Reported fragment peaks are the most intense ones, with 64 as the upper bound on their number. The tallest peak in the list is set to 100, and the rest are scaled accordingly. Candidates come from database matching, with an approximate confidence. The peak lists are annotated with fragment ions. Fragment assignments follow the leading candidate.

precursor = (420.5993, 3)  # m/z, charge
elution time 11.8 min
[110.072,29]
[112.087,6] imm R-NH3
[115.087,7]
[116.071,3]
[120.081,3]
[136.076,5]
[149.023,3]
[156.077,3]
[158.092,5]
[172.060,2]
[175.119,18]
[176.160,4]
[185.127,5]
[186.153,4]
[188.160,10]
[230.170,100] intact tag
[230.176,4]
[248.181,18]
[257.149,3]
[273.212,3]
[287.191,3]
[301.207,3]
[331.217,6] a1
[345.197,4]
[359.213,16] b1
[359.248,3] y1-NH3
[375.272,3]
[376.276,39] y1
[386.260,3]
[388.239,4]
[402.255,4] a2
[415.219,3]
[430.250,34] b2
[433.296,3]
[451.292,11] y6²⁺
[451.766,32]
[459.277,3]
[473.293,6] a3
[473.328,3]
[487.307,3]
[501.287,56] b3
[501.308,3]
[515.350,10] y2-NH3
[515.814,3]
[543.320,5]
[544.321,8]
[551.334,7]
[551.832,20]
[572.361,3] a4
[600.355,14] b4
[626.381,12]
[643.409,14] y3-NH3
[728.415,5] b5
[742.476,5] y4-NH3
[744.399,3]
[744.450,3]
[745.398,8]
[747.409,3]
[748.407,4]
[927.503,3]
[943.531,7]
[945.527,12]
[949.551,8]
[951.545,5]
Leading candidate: [+229.1629]-EAAVQRK[+229.1629]
ID confidence: firm, 99%
Molecular formula: C49[13C]8H100N14[15N]2O15
Calculated mass: 1258.7763 Da
Mass error: -0.2 ppm
Share of listed intensity explained: 52%
Bond coverage: 6 of 6
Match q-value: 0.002
Taxon: Homo sapiens
Neutral mass: 1258.776 Da
Order not shown by the fragments: none

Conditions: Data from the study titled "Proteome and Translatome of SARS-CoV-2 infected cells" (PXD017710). Organism: Homo sapiens. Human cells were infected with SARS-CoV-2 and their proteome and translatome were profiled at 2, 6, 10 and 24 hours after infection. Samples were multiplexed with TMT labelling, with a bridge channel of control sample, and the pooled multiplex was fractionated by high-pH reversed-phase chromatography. Enzymatic digestion was performed using trypsin. The instrument in this experiment was Q Exactive HF; ions were fragmented by HCD.